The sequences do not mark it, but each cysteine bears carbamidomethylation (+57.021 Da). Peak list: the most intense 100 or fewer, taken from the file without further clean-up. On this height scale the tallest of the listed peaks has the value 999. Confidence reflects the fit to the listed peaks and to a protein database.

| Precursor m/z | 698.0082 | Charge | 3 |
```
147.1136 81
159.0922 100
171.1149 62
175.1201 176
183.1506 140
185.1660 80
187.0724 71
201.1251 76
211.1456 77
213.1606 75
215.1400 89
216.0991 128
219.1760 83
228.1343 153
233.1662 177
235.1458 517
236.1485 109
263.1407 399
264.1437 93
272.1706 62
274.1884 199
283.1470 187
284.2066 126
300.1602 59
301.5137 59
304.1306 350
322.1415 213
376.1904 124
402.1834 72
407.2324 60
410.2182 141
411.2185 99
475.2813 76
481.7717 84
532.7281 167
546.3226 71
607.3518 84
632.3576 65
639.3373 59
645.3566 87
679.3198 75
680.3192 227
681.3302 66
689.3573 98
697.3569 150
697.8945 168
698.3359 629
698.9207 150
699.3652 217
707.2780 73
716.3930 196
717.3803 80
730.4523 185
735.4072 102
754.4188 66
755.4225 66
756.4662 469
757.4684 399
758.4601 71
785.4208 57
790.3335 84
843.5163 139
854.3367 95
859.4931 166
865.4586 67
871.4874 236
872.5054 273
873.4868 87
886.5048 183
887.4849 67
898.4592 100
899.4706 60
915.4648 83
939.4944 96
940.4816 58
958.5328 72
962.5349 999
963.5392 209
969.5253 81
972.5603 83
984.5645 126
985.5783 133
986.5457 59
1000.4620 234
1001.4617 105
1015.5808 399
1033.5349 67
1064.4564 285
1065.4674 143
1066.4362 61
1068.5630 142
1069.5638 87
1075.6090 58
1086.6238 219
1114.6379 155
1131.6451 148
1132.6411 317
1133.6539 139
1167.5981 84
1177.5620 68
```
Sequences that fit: {"GEITLSQWIPLM[Oxidation]EENCR": 0.90}
Monoisotopic mass: 2090.9765 Da | Intensity explained: 10% | Precursor neutral mass: 2091.003 Da
Matched peaks: y8+ 1064.4564, y8-CH4SO+ 1000.4620, y1+ 175.1201, y8++ 532.7281, y8+ isotope 1065.4674, y8-CH4SO+ isotope 1001.4617, imm(W) 159.0922, b8+ 915.4648, y5+ 707.2780, b2+ 187.0724, y9+ 1177.5620, b3+ 300.1602

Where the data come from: The sample was taken from Homo sapiens. The sample: material: kidney biopsy, formalin-fixed paraffin-embedded; clinical group: focal segmental glomerulosclerosis (children). Digestion enzyme: trypsin. The spectra come from Q Exactive HF, and fragmentation was by HCD.